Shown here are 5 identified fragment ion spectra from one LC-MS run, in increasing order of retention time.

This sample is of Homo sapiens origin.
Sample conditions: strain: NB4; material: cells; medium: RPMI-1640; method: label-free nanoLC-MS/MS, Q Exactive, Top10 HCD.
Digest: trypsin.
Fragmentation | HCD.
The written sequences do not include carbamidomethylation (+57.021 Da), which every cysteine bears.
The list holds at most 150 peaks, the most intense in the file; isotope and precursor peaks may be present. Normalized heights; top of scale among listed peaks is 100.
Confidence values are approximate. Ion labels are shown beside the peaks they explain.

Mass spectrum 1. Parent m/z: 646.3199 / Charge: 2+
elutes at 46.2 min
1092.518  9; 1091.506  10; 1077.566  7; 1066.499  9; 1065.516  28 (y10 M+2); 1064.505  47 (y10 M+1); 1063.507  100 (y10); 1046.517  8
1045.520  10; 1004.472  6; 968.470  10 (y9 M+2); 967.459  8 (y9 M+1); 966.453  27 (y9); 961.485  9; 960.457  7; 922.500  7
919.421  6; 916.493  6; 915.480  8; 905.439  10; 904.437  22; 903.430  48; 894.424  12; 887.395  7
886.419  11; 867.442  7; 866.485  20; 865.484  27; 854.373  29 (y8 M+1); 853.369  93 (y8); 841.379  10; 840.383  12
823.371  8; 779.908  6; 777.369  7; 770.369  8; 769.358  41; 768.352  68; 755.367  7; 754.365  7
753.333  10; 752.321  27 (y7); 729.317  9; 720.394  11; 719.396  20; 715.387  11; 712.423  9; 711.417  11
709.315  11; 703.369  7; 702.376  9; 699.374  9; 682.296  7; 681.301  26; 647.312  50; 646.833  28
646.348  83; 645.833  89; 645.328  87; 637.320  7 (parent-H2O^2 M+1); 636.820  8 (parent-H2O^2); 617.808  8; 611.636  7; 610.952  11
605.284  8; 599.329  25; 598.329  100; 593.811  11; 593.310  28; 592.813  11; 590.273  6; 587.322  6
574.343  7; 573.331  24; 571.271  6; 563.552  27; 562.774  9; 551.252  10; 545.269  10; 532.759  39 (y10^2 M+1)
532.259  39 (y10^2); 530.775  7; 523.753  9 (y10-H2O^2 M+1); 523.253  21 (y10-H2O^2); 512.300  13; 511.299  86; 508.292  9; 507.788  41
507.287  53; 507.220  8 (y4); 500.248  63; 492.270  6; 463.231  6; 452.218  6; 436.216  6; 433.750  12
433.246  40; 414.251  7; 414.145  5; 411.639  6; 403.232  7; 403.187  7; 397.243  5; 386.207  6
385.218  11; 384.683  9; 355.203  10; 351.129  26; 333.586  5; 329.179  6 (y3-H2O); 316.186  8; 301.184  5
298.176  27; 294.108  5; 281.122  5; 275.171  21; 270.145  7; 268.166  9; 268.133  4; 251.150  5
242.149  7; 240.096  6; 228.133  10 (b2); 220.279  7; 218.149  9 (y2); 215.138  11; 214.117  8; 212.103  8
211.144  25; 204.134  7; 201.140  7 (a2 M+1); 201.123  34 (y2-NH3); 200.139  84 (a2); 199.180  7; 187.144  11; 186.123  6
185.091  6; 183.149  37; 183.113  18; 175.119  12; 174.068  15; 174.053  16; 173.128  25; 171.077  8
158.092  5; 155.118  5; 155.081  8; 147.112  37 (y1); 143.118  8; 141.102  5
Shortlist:
1. NIPLTASSCEAK isolated at M+1 | very likely
Modifications: only the fixed ones; Elemental formula: C53H91N15O20S; Intensity explained: 25%; Bond coverage: 7 of 11; Protein match: Phosphatidylinositol 3,4,5-trisphosphate 5-phosphatase 1 (INPP5D, Q92835)

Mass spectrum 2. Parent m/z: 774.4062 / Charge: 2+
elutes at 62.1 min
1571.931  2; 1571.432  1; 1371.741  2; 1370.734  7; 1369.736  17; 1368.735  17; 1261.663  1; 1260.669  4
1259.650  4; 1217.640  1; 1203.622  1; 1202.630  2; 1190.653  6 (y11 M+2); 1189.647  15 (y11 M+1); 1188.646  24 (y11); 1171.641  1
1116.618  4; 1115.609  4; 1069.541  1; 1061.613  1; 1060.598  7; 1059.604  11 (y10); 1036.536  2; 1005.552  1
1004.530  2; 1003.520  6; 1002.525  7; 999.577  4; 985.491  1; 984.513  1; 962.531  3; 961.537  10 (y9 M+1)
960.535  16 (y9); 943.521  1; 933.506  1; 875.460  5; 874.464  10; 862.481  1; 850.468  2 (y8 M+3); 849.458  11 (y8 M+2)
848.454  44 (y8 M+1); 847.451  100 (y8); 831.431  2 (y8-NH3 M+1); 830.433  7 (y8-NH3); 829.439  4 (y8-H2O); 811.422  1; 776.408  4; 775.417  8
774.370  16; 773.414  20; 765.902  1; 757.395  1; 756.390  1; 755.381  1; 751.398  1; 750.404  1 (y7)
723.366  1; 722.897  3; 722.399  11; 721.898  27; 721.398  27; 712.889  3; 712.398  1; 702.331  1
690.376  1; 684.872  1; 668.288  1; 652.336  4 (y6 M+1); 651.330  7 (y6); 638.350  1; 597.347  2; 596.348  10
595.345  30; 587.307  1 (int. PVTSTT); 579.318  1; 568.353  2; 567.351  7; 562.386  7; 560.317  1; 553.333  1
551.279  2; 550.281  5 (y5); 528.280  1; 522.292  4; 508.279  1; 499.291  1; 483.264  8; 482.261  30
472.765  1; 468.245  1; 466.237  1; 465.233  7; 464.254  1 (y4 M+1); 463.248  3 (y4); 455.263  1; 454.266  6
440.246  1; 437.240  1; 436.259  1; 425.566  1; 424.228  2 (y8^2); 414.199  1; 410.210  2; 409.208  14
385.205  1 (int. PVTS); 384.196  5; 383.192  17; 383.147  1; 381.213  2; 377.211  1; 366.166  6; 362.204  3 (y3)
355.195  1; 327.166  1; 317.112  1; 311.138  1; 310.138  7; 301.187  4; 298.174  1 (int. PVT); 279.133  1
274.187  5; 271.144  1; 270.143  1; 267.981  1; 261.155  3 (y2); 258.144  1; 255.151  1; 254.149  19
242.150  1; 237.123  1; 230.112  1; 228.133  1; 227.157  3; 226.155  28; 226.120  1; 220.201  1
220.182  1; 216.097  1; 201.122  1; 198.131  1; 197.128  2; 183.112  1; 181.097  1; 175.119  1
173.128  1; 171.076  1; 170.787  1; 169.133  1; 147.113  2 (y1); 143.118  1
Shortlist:
1. [Acetyl]-M[Oxidation]GLEVIPVTSTTNK | near certain
Modifications: acetylation on the N-terminus and oxidation on M1; Elemental formula: C66H114N16O24S; Intensity explained: 35%; Bond coverage: 11 of 13; Protein match: Pre-mRNA 3'-end-processing factor FIP1 (FIP1L1, Q6UN15)

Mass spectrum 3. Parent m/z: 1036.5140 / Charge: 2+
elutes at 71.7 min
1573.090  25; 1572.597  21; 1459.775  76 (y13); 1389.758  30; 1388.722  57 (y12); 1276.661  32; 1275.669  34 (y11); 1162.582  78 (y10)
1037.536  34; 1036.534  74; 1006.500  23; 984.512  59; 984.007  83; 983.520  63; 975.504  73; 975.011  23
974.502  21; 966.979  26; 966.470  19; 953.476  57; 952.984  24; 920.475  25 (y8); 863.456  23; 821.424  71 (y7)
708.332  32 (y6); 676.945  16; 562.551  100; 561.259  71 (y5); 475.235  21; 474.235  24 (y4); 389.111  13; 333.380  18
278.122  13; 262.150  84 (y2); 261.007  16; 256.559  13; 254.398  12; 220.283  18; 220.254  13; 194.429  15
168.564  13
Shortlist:
1. [Acetyl]-M[Oxidation]TGHQALINQVLFSPDSR | near certain
Modifications: acetylation on the N-terminus and oxidation on M1; Elemental formula: C89H142N26O29S; Intensity explained: 36%; Bond coverage: 10 of 17; Protein match: Notchless protein homolog 1 (NLE1, Q9NVX2)

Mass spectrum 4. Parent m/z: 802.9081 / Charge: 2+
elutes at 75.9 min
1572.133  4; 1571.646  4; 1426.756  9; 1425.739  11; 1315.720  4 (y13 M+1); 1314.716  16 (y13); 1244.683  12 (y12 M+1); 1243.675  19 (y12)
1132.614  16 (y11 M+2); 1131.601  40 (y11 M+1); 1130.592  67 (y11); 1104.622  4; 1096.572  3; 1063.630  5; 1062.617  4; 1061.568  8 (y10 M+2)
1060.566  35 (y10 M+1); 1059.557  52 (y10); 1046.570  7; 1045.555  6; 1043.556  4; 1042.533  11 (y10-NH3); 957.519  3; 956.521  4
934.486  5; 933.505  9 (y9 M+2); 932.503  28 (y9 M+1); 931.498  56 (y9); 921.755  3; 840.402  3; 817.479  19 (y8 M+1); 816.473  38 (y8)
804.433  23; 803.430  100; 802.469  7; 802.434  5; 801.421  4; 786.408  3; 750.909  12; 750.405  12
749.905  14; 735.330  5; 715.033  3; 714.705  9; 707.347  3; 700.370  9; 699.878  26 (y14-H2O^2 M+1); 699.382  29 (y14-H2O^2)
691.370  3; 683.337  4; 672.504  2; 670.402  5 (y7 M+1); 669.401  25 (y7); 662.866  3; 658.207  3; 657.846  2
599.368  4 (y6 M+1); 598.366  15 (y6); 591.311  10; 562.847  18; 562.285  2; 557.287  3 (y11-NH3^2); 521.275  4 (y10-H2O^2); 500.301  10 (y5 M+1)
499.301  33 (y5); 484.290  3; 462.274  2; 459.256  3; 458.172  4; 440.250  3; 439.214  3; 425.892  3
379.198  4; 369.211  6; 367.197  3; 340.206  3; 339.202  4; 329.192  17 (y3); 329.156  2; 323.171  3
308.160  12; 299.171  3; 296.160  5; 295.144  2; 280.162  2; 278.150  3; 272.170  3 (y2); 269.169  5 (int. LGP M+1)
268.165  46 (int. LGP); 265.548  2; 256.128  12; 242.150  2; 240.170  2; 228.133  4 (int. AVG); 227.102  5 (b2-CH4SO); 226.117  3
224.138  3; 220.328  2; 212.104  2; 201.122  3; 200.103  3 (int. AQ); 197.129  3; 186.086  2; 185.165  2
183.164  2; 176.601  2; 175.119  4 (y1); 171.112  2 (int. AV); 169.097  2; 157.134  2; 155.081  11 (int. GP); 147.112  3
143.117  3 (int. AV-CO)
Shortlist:
1. [Acetyl]-M[Oxidation]TALAQDFAVGLGPR | near certain
Modifications: acetylation on the N-terminus and oxidation on M1; Elemental formula: C70H113N19O22S; Intensity explained: 60%; Bond coverage: 12 of 14; Protein match: Carnitine O-palmitoyltransferase 1, liver isoform (CPT1A, P50416)

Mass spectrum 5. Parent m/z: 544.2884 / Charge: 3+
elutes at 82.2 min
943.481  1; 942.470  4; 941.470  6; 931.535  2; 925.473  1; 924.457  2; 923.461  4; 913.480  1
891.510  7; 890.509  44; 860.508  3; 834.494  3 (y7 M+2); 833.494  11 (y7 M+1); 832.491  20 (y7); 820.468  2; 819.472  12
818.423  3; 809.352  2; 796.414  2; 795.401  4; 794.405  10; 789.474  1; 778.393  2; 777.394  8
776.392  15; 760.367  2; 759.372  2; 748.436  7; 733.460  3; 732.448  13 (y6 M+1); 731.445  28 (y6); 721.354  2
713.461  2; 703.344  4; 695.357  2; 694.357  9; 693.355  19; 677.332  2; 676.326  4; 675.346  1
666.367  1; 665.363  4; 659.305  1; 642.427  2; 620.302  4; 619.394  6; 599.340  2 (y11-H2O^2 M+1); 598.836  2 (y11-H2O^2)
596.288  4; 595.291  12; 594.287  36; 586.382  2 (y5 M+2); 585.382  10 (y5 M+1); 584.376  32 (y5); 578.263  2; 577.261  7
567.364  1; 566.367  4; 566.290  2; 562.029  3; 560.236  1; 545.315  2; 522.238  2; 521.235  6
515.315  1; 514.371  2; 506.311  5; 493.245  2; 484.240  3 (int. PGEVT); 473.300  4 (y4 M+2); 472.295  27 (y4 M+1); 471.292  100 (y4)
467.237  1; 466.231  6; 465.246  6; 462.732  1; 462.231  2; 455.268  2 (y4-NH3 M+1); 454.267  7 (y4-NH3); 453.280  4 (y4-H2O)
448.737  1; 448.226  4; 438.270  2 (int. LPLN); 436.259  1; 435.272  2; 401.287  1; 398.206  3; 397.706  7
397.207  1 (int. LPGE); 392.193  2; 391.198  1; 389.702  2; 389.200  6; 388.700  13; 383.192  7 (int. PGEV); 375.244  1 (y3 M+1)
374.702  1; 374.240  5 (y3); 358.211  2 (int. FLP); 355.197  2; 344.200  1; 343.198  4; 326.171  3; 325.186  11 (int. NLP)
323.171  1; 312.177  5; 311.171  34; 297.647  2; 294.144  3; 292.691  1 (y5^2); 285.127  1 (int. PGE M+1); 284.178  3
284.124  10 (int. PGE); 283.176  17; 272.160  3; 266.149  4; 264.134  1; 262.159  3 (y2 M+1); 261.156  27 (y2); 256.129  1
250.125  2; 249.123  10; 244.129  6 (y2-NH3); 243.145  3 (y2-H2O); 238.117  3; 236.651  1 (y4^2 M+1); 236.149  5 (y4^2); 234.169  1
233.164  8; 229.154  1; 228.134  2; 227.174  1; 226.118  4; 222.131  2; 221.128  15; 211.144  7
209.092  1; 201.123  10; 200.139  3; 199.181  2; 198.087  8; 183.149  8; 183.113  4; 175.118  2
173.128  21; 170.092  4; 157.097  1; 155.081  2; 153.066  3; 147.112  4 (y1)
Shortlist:
1. [Acetyl]-M[Oxidation]NLPGEVTFLPLNK | near certain
Modifications: acetylation on the N-terminus and oxidation on M1; Elemental formula: C74H119N17O22S; Intensity explained: 39%; Bond coverage: 7 of 13; Protein match: Structural maintenance of chromosomes protein 3 (SMC3, Q9UQE7)